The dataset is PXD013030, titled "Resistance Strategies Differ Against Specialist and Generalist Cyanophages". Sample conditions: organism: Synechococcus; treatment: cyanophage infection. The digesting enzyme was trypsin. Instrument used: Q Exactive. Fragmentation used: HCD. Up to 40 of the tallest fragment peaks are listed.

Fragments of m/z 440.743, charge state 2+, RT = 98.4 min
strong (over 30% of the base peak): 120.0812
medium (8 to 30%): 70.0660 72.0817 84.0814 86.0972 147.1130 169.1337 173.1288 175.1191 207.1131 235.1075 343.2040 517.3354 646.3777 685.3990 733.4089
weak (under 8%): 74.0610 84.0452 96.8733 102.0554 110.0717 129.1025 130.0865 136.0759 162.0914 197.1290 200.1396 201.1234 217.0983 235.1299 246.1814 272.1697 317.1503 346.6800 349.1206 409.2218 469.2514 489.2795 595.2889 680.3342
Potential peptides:
1. FSEASLVK [near certain, 99%]
Modifications: none; Monoisotopic mass: 879.4702 Da; Intensity explained: 67%; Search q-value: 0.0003; Observed mass: 879.471 Da
Peak labels:
m/z 147.1130: y(1)
m/z 246.1814: y(2)
m/z 517.3354: y(5)
m/z 646.3777: y(6)
m/z 733.4089: y(7)
m/z 235.1075: b(2)
m/z 129.1025: y(1)-H2O
m/z 130.0865: y(1)-NH3
m/z 217.0983: b(2)-H2O
m/z 207.1131: a(2)
m/z 173.1288: int. SL-CO
m/z 201.1234: int. SL
m/z 72.0817: immonium V
m/z 84.0452: immonium E-H2O
m/z 84.0814: immonium K-NH3
m/z 86.0972: immonium L/I
m/z 102.0554: immonium E
m/z 120.0812: immonium F